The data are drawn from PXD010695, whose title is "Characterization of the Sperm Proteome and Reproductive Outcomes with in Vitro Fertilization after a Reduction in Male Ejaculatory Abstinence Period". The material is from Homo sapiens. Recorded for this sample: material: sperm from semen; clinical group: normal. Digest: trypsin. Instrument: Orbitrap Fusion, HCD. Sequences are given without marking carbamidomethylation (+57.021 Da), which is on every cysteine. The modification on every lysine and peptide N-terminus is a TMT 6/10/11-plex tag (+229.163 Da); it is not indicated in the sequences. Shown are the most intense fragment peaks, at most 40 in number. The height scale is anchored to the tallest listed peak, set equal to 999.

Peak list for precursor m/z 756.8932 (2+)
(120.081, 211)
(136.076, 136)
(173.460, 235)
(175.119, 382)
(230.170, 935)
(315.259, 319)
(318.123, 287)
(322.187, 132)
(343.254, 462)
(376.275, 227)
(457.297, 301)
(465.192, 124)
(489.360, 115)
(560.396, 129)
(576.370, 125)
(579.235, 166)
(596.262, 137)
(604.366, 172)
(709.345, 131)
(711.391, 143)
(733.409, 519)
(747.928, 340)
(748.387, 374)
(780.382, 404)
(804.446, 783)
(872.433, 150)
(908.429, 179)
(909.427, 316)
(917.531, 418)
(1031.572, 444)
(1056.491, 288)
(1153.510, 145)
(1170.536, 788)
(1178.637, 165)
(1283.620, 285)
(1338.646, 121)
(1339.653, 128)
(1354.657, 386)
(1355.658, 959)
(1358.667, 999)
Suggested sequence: LNFEAINFCR
Match confidence: 99%
Mods: only the fixed ones; Molecular formula: C65[13C]4H106N17[15N]O18S; Mass error: -2.6 ppm; Cleavages seen: 9 of 9; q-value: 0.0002; Neutral mass: 1511.772 Da; Order taken from the database: none
Fragment annotation: 175.119 y1, 596.262 y4, 709.345 y5, 780.382 y6, 909.427 y7, 1056.491 y8, 1170.536 y9, 343.254 b1, 457.297 b2, 604.366 b3, 733.409 b4, 804.446 b5, 917.531 b6, 1031.572 b7, 1178.637 b8, 318.123 y2-NH3, 465.192 y3-NH3, 579.235 y4-NH3, 1153.510 y9-NH3, 315.259 a1, 576.370 a3, 748.387 precursor-NH3++, 120.081 immonium F, 230.170 tag ion